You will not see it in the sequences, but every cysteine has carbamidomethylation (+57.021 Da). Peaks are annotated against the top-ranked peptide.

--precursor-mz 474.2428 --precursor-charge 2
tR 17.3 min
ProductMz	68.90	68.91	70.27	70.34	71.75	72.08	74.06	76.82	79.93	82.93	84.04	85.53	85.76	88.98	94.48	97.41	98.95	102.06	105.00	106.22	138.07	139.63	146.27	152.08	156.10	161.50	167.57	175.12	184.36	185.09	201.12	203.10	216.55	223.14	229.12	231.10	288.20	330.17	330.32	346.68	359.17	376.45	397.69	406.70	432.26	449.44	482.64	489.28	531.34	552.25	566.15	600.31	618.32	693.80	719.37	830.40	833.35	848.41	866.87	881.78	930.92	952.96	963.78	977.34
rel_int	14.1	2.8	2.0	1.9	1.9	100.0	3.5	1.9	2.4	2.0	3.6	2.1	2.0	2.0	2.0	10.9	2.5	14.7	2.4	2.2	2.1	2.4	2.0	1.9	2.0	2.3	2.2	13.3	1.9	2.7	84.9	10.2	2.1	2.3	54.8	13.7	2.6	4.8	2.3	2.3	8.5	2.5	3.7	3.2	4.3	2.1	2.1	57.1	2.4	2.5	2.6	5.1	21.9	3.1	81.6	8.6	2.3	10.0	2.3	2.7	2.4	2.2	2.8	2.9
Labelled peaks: imm V 72.08, a2 201.12, y7 719.37, y5 489.28, b2 229.12, y6 618.32, imm E 102.06, int. ET 231.10, y1 175.12, int. ET-CO 203.10, y8 848.41, y8-H2O 830.40, y6-H2O 600.31, b3 330.17, y4 432.26, imm E-H2O 84.04, imm T 74.06, y2 288.20
Best candidate: VETEGGSIR (confidence 99%)
Modified residues: none; Precursor error: -1.0 ppm; Share of listed intensity explained: 79%; Backbone bonds with an ion: 7 of 8

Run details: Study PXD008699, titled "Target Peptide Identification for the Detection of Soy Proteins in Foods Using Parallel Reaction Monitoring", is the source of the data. The analysed material came from Glycine max. Experimental condition: material: seed (soy ingredient); extract: Tris-HCl urea DTT PVPP buffer, tryptic digest. Digestion enzyme: trypsin. Run on Q Exactive, fragmented with HCD.